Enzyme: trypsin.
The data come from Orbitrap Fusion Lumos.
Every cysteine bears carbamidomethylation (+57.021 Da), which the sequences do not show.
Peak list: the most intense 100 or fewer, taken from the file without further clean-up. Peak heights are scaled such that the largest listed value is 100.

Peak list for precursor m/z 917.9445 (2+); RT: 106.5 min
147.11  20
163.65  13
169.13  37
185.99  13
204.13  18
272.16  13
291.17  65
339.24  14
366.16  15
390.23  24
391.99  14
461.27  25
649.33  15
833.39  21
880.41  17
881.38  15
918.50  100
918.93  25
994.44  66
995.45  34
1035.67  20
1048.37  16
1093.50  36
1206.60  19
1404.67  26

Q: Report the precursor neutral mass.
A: 1833.874 Da; that is (m/z − 1.00728) times 2.

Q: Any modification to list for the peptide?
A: Yes, this peptide has oxidation on M6.

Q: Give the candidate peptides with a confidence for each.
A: LGPVDM(ox)LVNCAGMAVSGK
Chance of being right: 0.99

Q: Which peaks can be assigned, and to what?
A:
* 147.11 = y1
* 204.13 = y2
* 291.17 = y3
* 390.23 = y4
* 461.27 = y5
* 649.33 = y7
* 880.41 = y9
* 994.44 = y10
* 995.45 = y10 iso1
* 1093.50 = y11
* 1206.60 = y12

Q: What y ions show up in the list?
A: y1, y2, y3, y4, y5, y7, y9, y10, y11 and y12.

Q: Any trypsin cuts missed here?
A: No.

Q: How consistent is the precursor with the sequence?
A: The calculated m/z comes out at 917.9466, for an error of -2.3 ppm.